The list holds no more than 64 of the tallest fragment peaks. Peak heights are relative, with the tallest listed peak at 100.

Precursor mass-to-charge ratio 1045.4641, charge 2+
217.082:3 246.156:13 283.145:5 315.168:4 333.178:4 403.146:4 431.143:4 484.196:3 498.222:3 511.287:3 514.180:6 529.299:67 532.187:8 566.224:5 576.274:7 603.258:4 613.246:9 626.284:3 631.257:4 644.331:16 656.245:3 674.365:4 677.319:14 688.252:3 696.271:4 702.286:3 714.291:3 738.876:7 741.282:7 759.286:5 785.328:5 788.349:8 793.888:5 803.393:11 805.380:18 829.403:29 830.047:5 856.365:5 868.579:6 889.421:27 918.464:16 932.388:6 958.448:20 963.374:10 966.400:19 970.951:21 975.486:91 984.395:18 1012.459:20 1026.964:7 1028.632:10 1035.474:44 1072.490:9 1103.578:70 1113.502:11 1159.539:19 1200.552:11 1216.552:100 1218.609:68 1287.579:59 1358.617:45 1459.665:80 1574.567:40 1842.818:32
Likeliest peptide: TDEGEVTAAGSNEGQDPVEGK
Probability correct: 0.99
PTMs: none | Formula: C83H132N24O39 | Calculated monoisotopic mass: 2088.9084 Da | Precursor mass error: +2.5 ppm | Intensity explained: 42% | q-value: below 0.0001 | Protein: E3 ubiquitin-protein ligase listerin (BN1205_081430, B9QEV3) | Location: 876-896 | Organism: Toxoplasma gondii | Neutral mass: 2088.914 Da | Stretches of unproven order: T1-D2, E3-G4, G10-S11, G14-Q15, P17-V18, E19-K21
Annotation: 333.178 y3, 529.299 y5, 644.331 y6, 829.403 y8, 958.448 y9, 1072.490 y10, 1216.552 y12, 1287.579 y13, 1358.617 y14, 1459.665 y15, 217.082 b2, 403.146 b4, 532.187 b5, 631.257 b6, 315.168 y3-H2O, 511.287 y5-H2O, 514.180 b5-H2O, 613.246 b6-H2O, 714.291 b7-H2O, 785.328 b8-H2O, 856.365 b9-H2O, 603.258 a6, 431.143 int(DEGE)

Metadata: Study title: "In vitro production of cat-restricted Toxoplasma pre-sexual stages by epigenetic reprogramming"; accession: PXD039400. Organisms in this study: Homo sapiens and Toxoplasma gondii RH. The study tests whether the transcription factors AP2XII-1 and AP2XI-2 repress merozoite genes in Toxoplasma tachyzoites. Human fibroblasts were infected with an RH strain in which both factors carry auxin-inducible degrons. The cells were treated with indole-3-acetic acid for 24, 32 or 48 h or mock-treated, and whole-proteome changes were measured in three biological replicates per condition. The sample: strain: RH AP2XII-1 mAID / AP2XI-2 mAID; material: infected human foreskin fibroblast cells; genotype: AP2XII-1 and AP2XI-2 conditional double knockdown (auxin-inducible degron); treatment: indole-3-acetic acid (AP2 depletion); time: 48 h; medium: DMEM with 10% fetal bovine serum. The digest was prepared with trypsin. Spectra from Q Exactive HF.